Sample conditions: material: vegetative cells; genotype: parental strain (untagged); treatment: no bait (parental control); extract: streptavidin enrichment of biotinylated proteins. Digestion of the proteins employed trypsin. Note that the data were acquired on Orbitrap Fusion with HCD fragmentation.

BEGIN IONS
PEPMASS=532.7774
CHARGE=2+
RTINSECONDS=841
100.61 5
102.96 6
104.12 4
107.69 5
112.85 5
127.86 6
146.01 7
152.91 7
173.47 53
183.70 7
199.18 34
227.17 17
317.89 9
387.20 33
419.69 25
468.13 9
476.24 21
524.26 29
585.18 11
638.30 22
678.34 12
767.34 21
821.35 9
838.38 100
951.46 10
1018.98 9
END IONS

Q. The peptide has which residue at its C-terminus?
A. Arginine, symbol R.

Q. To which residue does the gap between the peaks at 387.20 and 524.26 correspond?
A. That is a gap of 137.06, so it matches histidine (H) (residue mass 137.06).

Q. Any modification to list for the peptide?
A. Negative.

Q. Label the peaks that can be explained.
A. 387.20 [y3], 524.26 [y4], 638.30 [y5], 767.34 [y6], 838.38 [y7], 419.69 [y7²⁺], 951.46 [y8], 476.24 [y8²⁺], 227.17 [b2], 821.35 [y7-NH3], 199.18 [a2]

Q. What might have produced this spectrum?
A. LLAENHPDR (high)

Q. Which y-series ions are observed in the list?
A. y3, y4, y5, y6, y7 and y8.

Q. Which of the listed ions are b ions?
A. b2.